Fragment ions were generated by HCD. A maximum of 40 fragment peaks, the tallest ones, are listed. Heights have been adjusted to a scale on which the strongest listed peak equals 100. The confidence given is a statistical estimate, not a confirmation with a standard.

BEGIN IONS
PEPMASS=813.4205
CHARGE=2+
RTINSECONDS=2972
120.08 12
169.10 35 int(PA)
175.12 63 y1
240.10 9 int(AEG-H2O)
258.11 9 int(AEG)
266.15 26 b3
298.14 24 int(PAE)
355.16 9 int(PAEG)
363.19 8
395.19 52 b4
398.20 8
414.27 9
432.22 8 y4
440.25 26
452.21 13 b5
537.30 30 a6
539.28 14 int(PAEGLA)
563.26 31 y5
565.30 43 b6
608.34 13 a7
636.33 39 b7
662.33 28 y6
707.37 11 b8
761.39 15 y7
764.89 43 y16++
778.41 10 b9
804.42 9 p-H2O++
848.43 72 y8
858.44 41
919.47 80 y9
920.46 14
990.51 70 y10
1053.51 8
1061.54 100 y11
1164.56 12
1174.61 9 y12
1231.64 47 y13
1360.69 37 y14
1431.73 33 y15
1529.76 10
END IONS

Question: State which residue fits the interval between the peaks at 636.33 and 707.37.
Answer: The observed gap, 71.04, agrees with the residue mass of alanine (A), 71.04.

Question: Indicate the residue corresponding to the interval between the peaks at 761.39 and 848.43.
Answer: They sit 87.04 apart, and that matches serine (S) (residue mass 87.03).

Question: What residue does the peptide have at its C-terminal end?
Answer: R, that is, arginine.

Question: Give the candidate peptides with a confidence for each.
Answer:
* PPAEGLAAASVVMAADR (confidence 0.99)

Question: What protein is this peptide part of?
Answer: Testis-specific Y-encoded-like protein 1 (TSPYL1, Q9H0U9), residues 103 to 119.

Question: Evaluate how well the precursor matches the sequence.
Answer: Since the calculated m/z is 813.4194, the error works out to +1.3 ppm.

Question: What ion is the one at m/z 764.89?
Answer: The peak at m/z 764.89 belongs to y16++, i.e. the last 16 residues (PAEGLAAASVVMAADR), charge 2+.

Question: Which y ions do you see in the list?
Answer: y1, y4, y5, y6, y7, y8, y9, y10, y11, y12, y13, y14, y15 and y16.